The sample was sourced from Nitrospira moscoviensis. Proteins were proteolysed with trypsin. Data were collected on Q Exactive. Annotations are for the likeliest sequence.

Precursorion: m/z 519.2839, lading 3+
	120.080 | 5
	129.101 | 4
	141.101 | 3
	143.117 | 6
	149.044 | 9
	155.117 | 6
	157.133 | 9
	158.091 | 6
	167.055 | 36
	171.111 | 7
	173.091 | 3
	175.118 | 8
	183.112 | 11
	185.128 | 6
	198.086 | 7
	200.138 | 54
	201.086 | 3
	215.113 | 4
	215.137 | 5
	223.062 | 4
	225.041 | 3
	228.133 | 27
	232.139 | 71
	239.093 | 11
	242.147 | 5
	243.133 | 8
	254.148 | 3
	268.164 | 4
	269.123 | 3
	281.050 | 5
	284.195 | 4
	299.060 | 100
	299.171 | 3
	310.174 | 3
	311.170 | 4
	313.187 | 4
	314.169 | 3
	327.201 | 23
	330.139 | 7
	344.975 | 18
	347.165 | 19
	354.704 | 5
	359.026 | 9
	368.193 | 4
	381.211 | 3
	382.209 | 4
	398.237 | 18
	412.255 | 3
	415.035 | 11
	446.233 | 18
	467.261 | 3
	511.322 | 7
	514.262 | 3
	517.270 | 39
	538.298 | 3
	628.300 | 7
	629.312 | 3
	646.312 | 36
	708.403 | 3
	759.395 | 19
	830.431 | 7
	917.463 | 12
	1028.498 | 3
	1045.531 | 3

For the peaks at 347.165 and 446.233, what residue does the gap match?
gap=99.068; residue=valine (V); residue mass=99.068

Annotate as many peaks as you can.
[(143.117, "internal VA-CO"), (157.133, "internal AI-CO"), (158.091, "y1-NH3"), (171.111, "internal VA"), (173.091, "internal EA-CO"), (175.118, "y1"), (185.128, "internal AI"), (200.138, "a2"), (201.086, "internal EA"), (215.113, "y2-NH3"), (215.137, "internal LE-CO"), (228.133, "b2"), (232.139, "y2"), (242.147, "internal IQ"), (243.133, "internal LE"), (284.195, "internal LVA"), (310.174, "b3-NH3"), (313.187, "internal AIQ"), (314.169, "internal ALE"), (327.201, "b3"), (330.139, "y3-NH3"), (347.165, "y3"), (381.211, "b4-NH3"), (398.237, "b4"), (412.255, "internal VAIQ"), (446.233, "y4"), (511.322, "b5"), (514.262, "y10-H2O++"), (517.270, "y5"), (628.300, "y6-H2O"), (646.312, "y6"), (708.403, "b7-H2O"), (759.395, "y7"), (830.431, "y8"), (917.463, "y9"), (1028.498, "y10-NH3"), (1045.531, "y10")]

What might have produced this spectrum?
NLVAIQSALEAVDGR
Estimated confidence: 0.99
Other contenders: n/a

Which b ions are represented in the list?
b2, b3, b4 and b5.

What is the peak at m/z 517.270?
The peak at m/z 517.270 is assigned to y5, which represents the last 5 residues (AVDGR), charge 1+.

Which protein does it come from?
Small ribosomal subunit protein uS4 (rpsD, A0A0K2G9P3), residues 153 to 167.

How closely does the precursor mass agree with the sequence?
The deviation from the calculated m/z of 519.2861 is -4.3 ppm.